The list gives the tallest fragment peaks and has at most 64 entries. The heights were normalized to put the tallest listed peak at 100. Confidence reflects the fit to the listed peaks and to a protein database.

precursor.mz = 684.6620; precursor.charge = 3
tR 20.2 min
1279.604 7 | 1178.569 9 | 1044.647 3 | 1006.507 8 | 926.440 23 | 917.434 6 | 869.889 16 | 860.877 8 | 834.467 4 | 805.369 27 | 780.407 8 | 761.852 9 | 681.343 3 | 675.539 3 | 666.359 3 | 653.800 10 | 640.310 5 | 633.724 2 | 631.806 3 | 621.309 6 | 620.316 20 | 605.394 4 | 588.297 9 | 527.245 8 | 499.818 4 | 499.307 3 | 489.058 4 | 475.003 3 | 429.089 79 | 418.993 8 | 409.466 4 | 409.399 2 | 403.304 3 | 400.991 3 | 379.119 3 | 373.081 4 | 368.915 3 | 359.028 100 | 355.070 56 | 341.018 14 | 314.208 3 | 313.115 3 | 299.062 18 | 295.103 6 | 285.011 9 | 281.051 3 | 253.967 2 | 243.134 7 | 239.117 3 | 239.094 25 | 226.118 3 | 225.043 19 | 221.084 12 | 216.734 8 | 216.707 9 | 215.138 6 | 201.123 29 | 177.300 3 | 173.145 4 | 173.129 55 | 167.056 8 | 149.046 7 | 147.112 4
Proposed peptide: TVLESGGETGDGDNDTTKKK
Match probability: 99%
Mods: none
Formula: C82H138N24O37
Theoretical neutral mass: 2050.9655 Da
Matched intensity: 30%
Bond coverage: 11 of 19
Protein: H/ACA ribonucleoprotein complex subunit DKC1 (Dkc1, Q9ESX5)
Location: 477-496
Protein's organism: Mus musculus
Precursor neutral mass: 2050.964 Da
Order taken from the database: T1-V2, G6-E8, G10-D11, G12-D13, N14-D15
Marked peaks: 173.129: a2, 201.123: b2, 805.369: y16^2, 926.440: y18^2, 869.889: y17^2, 761.852: y15^2, 1178.569: y11, 1006.507: y9, 860.877: y17-H2O^2, 1279.604: y12, 917.434: y18-H2O^2, 640.310: y12^2, 834.467: y7, 147.112: y1, 605.394: y5, 403.304: y3, 314.208: b3, 631.806: y12-NH3^2

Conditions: The material is from Mus musculus. Digestion of the proteins employed trypsin. The instrument was Q Exactive HF-X, and the fragmentation method was HCD.